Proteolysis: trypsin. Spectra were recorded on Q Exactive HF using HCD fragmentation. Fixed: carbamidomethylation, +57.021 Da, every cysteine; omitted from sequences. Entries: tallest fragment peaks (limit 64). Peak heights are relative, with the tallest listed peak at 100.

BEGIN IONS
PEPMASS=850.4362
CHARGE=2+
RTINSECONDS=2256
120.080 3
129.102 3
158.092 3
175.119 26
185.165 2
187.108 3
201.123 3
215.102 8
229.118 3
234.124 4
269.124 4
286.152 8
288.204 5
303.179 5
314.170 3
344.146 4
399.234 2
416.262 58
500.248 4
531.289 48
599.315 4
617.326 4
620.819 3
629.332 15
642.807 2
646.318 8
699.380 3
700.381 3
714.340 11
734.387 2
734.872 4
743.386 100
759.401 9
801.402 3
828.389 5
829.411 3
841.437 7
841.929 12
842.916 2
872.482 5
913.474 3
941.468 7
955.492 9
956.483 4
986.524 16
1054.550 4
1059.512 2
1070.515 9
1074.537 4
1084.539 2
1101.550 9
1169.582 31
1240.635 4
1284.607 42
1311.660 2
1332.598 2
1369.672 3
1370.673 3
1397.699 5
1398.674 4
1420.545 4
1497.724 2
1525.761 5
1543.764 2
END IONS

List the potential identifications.
VDVERDNLLDDLQR
Chance of being right: 99%

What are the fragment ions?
{"158.09": "y1-NH3", "175.12": "y1", "187.11": "a2", "201.12": "int. VE-CO", "215.10": "b2", "229.12": "int. VE", "286.15": "y2-NH3", "303.18": "y2", "314.17": "b3", "344.15": "int. DVE", "399.23": "y3-NH3", "416.26": "y3", "500.25": "int. DVER", "531.29": "y4", "599.32": "b5", "620.82": "y10-NH3 2+", "629.33": "y10 2+", "642.81": "b11 2+", "646.32": "y5", "714.34": "b6", "734.39": "y12-H2O 2+", "734.87": "y12-NH3 2+", "743.39": "y12 2+", "759.40": "y6", "828.39": "b7", "841.44": "parent-H2O 2+", "841.93": "parent-NH3 2+", "872.48": "y7", "913.47": "a8", "941.47": "b8", "986.52": "y8", "1054.55": "b9", "1084.54": "y9-NH3", "1101.55": "y9", "1169.58": "b10", "1240.64": "y10-NH3", "1284.61": "b11", "1369.67": "y11-NH3", "1370.67": "y11-NH3 M+1", "1397.70": "b12", "1525.76": "b13"}

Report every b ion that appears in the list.
b2, b3, b5, b6, b7, b8, b9, b10, b11, b12 and b13.

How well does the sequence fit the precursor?
Error in ppm: +2.5 (calculated m/z 850.4341).